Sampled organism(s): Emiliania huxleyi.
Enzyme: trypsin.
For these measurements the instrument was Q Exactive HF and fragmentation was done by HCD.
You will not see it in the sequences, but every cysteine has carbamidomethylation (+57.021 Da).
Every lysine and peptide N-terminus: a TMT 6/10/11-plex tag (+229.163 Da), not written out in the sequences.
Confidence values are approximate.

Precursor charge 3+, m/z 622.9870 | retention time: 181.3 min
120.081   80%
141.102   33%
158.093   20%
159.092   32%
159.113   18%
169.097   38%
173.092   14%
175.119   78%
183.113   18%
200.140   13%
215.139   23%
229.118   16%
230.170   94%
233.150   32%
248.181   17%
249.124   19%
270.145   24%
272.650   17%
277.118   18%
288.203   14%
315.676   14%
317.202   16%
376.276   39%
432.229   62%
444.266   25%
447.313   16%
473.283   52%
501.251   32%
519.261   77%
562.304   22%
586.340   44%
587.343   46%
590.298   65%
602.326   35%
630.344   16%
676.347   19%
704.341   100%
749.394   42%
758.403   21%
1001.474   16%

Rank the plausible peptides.
SDSANLDSVFENAIR
Confidence in the match: almost certain
Competing matches: none found

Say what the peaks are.
y1 = 175.12, y2 = 288.20, y4 = 473.28, y5 = 602.33, y6 = 749.39, b1 = 317.20, b2 = 432.23, b3 = 519.26, b4 = 590.30, b5 = 704.34, y1-NH3 = 158.09, b3-H2O = 501.25, b8-H2O = 1001.47, a4 = 562.30, a5 = 676.35, LD internal = 229.12, FE-CO internal = 249.12, FE internal = 277.12, immonium F = 120.08, whole tag = 230.17

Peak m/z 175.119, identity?
Peak at m/z 175.119, assigned y1: the last residue (R), charge 1+.

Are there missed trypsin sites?
No site was missed.

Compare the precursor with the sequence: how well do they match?
The error is +3.7 ppm, given a calculated m/z of 622.9847.